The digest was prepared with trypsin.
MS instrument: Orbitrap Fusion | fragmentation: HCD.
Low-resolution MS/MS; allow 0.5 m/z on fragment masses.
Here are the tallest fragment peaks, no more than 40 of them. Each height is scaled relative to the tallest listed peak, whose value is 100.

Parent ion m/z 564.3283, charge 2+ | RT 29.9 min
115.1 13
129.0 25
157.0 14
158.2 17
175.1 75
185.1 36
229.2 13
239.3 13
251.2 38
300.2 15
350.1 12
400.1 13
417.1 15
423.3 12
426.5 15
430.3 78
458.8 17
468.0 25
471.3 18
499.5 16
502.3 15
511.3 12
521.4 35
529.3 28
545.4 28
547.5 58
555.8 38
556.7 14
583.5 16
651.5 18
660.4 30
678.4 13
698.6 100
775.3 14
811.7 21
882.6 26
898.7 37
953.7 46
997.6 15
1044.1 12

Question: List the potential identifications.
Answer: {"IVVRDDIAAR": "firm"}

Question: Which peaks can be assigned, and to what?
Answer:
- 158.2: y1-NH3
- 175.1: y1
- 185.1: a2
- 229.2: y2-NH3
- 300.2: y3-NH3
- 430.3: y4
- 545.4: y5
- 583.5: b5
- 660.4: y6
- 698.6: b6
- 811.7: b7
- 882.6: b8
- 953.7: b9
- 997.6: y9-NH3

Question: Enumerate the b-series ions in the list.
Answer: b5, b6, b7, b8 and b9.

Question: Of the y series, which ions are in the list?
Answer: y1, y4, y5 and y6.

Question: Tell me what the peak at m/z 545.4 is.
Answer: The ion at m/z 545.4 is y5, corresponding to the last 5 residues (DIAAR), charge 1+.

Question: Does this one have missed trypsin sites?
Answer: Yes; the enzyme missed 1, after R4.